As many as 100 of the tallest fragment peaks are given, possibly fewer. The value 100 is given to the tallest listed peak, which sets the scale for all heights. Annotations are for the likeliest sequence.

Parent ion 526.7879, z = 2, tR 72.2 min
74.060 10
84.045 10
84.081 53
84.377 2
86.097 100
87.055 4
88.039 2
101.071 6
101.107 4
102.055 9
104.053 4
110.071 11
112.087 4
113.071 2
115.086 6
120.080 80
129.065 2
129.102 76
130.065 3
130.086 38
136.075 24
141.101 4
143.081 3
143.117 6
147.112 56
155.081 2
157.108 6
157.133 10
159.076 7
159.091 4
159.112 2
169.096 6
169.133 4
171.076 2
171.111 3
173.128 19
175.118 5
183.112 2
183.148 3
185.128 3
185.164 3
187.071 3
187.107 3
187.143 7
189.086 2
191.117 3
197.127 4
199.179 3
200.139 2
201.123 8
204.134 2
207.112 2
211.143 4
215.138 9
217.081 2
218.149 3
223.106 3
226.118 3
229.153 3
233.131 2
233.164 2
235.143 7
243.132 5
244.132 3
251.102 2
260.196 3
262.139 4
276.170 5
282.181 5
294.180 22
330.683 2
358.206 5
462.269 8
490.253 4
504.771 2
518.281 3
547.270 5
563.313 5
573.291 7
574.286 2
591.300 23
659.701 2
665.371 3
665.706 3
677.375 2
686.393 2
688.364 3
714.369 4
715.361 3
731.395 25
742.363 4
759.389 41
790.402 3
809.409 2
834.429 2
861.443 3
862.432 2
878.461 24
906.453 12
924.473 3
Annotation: 147.112 -> y1, 294.180 -> y2, 462.269 -> y4, 563.313 -> y5, 490.253 -> b3, 591.300 -> b4, 759.389 -> b6, 906.453 -> b7, 129.102 -> y1-H2O, 130.086 -> y1-NH3, 276.170 -> y2-H2O, 573.291 -> b4-H2O, 742.363 -> b6-NH3, 731.395 -> a6, 878.461 -> a7, 74.060 -> immonium T, 84.081 -> immonium K-NH3, 101.107 -> immonium K, 112.087 -> immonium R-NH3, 120.080 -> immonium F, 159.091 -> immonium W
Peptide call: RWFTPAFK
Reliability: confident, 99%
Mods: none; Calculated monoisotopic mass: 1051.5603 Da; Cleavages seen: 4 of 7

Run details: Palaeoproteomic analysis of dental calculus from premodern commoners buried in an urban cemetery, used to identify dietary proteins and assess the accessibility of food items. Calculus from each individual was extracted separately, and EDTA and pellet fractions were analysed by LC-MS/MS alongside bone collagen stable isotope analysis. Conditions of this sample: organism: Homo sapiens; material: dental calculus (archaeological). Enzyme: trypsin. Instrument and fragmentation method: Q Exactive Plus, HCD.